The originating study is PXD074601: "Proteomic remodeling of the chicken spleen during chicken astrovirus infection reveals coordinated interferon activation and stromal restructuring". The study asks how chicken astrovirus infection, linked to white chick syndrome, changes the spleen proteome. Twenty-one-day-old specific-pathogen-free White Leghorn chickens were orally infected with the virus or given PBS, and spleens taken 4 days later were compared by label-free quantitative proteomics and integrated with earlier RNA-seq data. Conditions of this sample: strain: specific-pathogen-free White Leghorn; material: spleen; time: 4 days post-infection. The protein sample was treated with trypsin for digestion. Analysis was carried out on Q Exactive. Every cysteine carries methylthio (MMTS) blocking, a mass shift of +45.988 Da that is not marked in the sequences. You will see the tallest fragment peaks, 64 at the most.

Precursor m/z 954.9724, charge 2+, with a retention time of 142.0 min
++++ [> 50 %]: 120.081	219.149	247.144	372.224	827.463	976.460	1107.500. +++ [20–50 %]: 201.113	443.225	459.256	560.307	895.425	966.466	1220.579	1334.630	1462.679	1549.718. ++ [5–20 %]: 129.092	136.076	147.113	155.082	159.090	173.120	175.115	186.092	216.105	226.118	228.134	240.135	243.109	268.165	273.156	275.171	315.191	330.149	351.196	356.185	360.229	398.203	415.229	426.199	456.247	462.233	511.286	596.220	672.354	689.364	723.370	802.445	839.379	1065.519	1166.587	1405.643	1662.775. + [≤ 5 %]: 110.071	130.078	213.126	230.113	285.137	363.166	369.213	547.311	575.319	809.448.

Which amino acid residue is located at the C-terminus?
Lysine, K.

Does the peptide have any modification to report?
No reportable modification.

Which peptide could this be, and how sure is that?
FVLSGANIMCPGLTSPGAK (confidence 0.99)

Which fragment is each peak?
147.113 -> y1; 275.171 -> y3; 372.224 -> y4; 459.256 -> y5; 560.307 -> y6; 827.463 -> y9; 976.460 -> y10; 1107.500 -> y11; 1220.579 -> y12; 1334.630 -> y13; 1462.679 -> y15; 1549.718 -> y16; 247.144 -> b2; 360.229 -> b3; 575.319 -> b6; 689.364 -> b7; 802.445 -> b8; 809.448 -> y9-H2O; 219.149 -> a2; 155.082 -> int. PG; 226.118 -> int. PGA; 228.134 -> int. NI; 243.109 -> int. GAN; 268.165 -> int. PGL; 369.213 -> int. PGLT; 456.247 -> int. PGLTS; 120.081 -> imm F

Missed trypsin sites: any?
No, none.

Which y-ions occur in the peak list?
y1, y3, y4, y5, y6, y9, y10, y11, y12, y13, y15 and y16.